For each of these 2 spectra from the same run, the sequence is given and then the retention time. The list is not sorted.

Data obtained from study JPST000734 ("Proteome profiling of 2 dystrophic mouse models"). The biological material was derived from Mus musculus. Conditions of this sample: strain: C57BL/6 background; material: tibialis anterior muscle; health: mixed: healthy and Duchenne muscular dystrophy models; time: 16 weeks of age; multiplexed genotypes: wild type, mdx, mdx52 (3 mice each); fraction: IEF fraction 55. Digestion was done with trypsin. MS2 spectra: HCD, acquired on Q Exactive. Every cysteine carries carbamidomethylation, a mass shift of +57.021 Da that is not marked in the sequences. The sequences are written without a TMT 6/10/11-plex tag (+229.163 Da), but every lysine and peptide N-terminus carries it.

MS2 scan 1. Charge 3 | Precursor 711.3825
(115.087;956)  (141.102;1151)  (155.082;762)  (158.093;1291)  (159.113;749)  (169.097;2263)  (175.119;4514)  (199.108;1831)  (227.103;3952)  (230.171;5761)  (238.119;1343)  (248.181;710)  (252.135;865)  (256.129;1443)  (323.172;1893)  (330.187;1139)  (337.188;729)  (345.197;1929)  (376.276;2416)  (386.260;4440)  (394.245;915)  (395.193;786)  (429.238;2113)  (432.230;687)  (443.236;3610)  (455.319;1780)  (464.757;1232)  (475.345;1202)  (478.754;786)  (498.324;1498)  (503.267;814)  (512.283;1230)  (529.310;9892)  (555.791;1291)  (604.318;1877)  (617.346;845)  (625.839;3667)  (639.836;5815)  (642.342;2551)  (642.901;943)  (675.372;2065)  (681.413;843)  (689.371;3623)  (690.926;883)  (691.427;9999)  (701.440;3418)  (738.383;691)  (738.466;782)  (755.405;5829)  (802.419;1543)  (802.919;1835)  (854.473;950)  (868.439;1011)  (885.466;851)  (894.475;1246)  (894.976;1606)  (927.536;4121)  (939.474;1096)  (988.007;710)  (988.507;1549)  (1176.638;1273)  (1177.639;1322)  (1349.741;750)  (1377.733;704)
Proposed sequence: N[Deamidated]SARPEAPGPAVPEPASVR (very strong)
Peak annotations:
529.310,y5
755.405,y7
639.836,b11²⁺
230.171,whole tag
175.119,y1
227.103,int PE
689.371,b12²⁺
443.236,b6²⁺
642.342,b4-NH3
169.097,int AP
345.197,b1
323.172,int APGP
604.318,b10²⁺
802.919,b14²⁺ M+1
199.108,int PE-CO
894.976,y18²⁺ M+1
802.419,b14²⁺
256.129,int PAS
238.119,int PAS-H2O
1177.639,y12 M+1
158.093,y1-NH3
555.791,b9²⁺
1176.638,y12
894.475,y18²⁺
512.283,y5-NH3
141.102,int AP-CO
330.187,b4²⁺
939.474,b7-NH3
868.439,b6-NH3
854.473,y8
252.135,int PGP
885.466,b6
503.267,b3
395.193,int PEAP
478.754,b7²⁺
155.082,int PG
1349.741,a12
1377.733,b12
738.383,y7-NH3
432.230,b2
Recorded at 30.8 min

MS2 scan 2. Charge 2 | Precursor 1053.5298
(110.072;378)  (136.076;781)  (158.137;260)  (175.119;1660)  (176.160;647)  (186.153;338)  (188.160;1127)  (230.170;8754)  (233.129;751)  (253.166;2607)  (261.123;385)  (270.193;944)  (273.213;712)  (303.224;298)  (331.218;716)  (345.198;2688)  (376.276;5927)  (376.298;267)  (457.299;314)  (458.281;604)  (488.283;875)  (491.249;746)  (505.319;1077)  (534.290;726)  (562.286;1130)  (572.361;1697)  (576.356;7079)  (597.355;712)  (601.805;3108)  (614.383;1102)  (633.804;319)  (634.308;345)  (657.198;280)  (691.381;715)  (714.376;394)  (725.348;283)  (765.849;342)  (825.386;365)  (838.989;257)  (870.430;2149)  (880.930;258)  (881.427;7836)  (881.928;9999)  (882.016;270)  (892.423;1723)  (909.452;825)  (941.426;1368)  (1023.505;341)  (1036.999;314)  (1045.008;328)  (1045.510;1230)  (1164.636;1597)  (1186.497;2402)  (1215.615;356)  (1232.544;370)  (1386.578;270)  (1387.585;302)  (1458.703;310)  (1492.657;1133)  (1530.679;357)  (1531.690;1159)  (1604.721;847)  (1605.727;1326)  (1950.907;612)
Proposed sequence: DIRPYCYW[Dioxidation]DAEK (strong)
Peak annotations:
881.928,y11²⁺ M+1
230.170,whole tag
881.427,y11²⁺
576.356,y3
376.276,y1
345.198,b1
892.423,y5-NH3
1492.657,y9
614.383,b3
505.319,y2
909.452,y5
136.076,imm. Y
691.381,y4
597.355,b3-NH3
458.281,b2
1232.544,y7
1530.679,b9
765.849,b9²⁺
1045.008,prec-NH3²⁺
657.198,int CYW[Dioxidation]D
Recorded at 41.7 min